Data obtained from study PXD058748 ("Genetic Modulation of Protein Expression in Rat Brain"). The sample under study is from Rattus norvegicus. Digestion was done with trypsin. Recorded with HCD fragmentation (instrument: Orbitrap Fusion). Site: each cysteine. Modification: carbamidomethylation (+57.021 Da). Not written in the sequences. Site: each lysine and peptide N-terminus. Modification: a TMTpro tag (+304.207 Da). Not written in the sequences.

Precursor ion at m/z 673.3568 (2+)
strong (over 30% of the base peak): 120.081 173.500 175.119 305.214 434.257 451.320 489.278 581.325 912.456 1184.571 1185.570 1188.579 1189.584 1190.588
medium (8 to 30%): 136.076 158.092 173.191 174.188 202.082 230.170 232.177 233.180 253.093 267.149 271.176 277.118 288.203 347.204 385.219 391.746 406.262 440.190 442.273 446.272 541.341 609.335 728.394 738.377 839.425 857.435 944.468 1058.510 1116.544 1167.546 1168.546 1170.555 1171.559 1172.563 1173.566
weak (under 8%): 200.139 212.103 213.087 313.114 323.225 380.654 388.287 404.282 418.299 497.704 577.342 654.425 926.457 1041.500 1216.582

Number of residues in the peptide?
8 residues long.

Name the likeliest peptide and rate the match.
#1 EFFESNIR, probability 0.99

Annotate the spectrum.
120.081,imm(F)
158.092,y_1-17
175.119,y_1
271.176,y_2-17
288.203,y_2
305.214,whole tag
385.219,y_3-17
406.262,a_1
434.257,b_1
489.278,y_4
581.325,b_2
728.394,b_3
839.425,b_4-18
857.435,b_4
912.456,y_7
926.457,b_5-18
944.468,b_5
1058.510,b_6

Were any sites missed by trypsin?
Missed cleavages: none.

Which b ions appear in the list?
b1, b2, b3, b4, b5 and b6.

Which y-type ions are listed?
y1, y2, y4 and y7.

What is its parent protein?
Tetraspanin (Tspan14, D4A0Z1), residues 125 to 132.